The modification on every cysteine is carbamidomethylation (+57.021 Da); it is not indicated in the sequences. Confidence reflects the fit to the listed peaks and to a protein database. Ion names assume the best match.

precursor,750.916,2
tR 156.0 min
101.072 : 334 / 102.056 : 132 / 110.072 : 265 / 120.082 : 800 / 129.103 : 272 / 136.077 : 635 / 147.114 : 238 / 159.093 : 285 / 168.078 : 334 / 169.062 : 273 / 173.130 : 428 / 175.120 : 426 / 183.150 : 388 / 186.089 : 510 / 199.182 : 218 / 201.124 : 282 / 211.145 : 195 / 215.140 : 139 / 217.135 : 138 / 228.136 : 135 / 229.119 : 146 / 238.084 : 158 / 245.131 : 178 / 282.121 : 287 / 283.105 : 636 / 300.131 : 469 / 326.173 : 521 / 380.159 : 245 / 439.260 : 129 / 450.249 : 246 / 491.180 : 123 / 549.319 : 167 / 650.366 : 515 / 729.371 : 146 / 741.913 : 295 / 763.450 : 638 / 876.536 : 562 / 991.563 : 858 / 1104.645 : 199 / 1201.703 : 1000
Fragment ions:
175.12 → y1 +R
450.25 → y3 +FQ
549.32 → y4 +V
650.37 → y5 +T
763.45 → y6 +L
876.54 → y7 +I
991.56 → y8 +D
1104.65 → y9 +L
1201.70 → y10 +P
186.09 → b2 +QG
300.13 → b3 +N
168.08 → b2-H2O
169.06 → b2-NH3
282.12 → b3-H2O
283.11 → b3-NH3
380.16 → b4-NH3
101.07 → a1
741.91 → parent-H2O^2+
173.13 → int. TV-CO
183.15 → int. PL-CO
201.12 → int. TV
211.15 → int. PL
215.14 → int. LT
229.12 → int. LD
326.17 → int. PLD
439.26 → int. PLDI
120.08 → imm F
Leading candidate: QGNPLDILTVFQR - 99%
Modified residues: none
Formula: C67H109N19O20
Calculated monoisotopic mass: 1499.8096 Da
Share of listed intensity explained: 79%
Source protein: Transcription elongation factor SPT5 (SPT5, Q5ALX3)
Position in protein: 241-253
Taxon: Candida albicans
Measured neutral mass: 1499.817 Da
Order not fixed by the main ion series: Q1-G2, F11-Q12

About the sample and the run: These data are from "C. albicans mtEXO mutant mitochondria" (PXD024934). The material is from Candida albicans. The sample: material: isolated mitochondria; extract: FASP trypsin digest. Digested with trypsin. Fragmentation by HCD; spectra measured on LTQ Orbitrap Elite.